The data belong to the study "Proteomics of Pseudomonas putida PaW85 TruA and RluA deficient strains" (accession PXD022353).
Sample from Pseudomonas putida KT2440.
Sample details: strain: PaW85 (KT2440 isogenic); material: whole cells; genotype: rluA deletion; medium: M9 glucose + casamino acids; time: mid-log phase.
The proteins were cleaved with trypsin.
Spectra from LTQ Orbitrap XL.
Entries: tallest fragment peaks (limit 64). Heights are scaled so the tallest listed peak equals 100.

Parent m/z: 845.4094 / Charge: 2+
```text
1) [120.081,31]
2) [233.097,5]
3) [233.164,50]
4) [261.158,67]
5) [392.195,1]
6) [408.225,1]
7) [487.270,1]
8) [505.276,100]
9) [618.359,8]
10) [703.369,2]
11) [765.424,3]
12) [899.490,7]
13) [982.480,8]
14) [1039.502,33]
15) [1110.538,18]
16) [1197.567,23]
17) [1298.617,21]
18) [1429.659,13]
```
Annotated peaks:
y4 408.225
y5 505.276
y6 618.359
y7 765.424
y9 982.480
y10 1039.502
y11 1110.538
y12 1197.567
y13 1298.617
b2 261.158
b3 392.195
b13 1429.659
a2 233.164
internal MT 233.097
imm(F) 120.081
Putative peptide: FLMTSAGGC(cam)FLPFGGK
Certainty: 99%
Theoretical neutral mass: 1688.8055 Da
Error: -0.7 ppm
Explained intensity: 98%
Bonds covered: 11 of 15
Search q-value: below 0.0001